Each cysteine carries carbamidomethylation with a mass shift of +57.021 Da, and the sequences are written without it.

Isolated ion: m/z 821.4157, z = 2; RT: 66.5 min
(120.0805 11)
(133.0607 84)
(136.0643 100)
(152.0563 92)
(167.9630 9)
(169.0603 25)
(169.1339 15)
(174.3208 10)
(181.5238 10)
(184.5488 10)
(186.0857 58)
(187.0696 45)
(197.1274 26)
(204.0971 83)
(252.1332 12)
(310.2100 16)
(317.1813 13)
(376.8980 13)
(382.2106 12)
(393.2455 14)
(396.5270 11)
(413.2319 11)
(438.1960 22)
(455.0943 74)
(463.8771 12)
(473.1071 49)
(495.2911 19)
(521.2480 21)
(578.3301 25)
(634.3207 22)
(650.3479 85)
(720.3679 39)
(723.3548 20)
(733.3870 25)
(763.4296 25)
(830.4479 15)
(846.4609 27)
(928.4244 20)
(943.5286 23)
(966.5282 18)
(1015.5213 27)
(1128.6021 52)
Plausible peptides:
- GQPVLT[+79.9663]PPDQLVIAN, probability 99%
Modified residues: phosphorylation on T6
Formula: C70H117N18O25P
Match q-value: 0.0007
Source protein: Protein kinase C alpha type (PRKCA, P17252)
Protein positions: 633-647
Protein's organism: Homo sapiens
Neutral mass: 1640.817 Da
Peak identities:
y1 133.06
b2-NH3 169.06
b2 186.09
y2-NH3 187.07
y2 204.10
internal PVL 310.21
y3 317.18
b4 382.21
internal PPDQ 438.20
b5 495.29
b6-H3PO4 578.33
internal PPDQLV 650.35
y9 966.53
b10-H3PO4 1015.52
b11-H3PO4 1128.60

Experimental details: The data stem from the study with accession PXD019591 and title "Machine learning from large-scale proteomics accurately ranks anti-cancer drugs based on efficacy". Source organism: Homo sapiens. Sample details: material: cancer cell line. Digestion was done with trypsin. Instrument used: Q Exactive Plus.